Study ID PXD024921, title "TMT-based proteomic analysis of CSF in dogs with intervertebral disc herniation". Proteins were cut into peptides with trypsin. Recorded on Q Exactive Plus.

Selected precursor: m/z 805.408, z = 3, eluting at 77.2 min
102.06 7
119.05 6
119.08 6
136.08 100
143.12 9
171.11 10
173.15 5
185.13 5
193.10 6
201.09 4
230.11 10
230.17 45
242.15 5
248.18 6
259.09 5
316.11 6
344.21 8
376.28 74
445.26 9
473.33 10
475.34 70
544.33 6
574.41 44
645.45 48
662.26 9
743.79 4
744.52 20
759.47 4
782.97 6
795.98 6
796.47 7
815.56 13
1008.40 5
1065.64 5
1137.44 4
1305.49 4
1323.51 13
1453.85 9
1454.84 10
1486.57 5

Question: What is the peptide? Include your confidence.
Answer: TQGSTC(+57.02)SNTAEEGYLAVAVVK(+229.16)
Confidence: 0.99
Runners-up: -

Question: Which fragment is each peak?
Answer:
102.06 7 immonium E
119.05 6 ?
119.08 6 ?
136.08 100 immonium Y
143.12 9 internal AV-CO
171.11 10 internal AV
173.15 5 ?
185.13 5 internal LA
193.10 6 ?
201.09 4 internal AE
230.11 10 b2
230.17 45 whole tag
242.15 5 internal AVA
248.18 6 ?
259.09 5 internal EE
316.11 6 internal EEG
344.21 8 ?
376.28 74 y1
445.26 9 ?
473.33 10 ?
475.34 70 y2
544.33 6 ?
574.41 44 y3
645.45 48 y4
662.26 9 ?
743.79 4 ?
744.52 20 y5
759.47 4 ?
782.97 6 ?
795.98 6 ?
796.47 7 ?
815.56 13 y6
1008.40 5 b10
1065.64 5 ?
1137.44 4 b11
1305.49 4 b13-H2O
1323.51 13 b13
1453.85 9 ?
1454.84 10 ?
1486.57 5 b14

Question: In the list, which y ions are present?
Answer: y1, y2, y3, y4, y5 and y6.

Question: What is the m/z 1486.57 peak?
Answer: m/z 1486.57 is labelled b14, which refers to the first 14 residues (TQGSTCSNTAEEGY), charge 1+.

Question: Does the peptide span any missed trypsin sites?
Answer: The peptide contains none.

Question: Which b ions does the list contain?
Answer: b2, b10, b11, b13 and b14.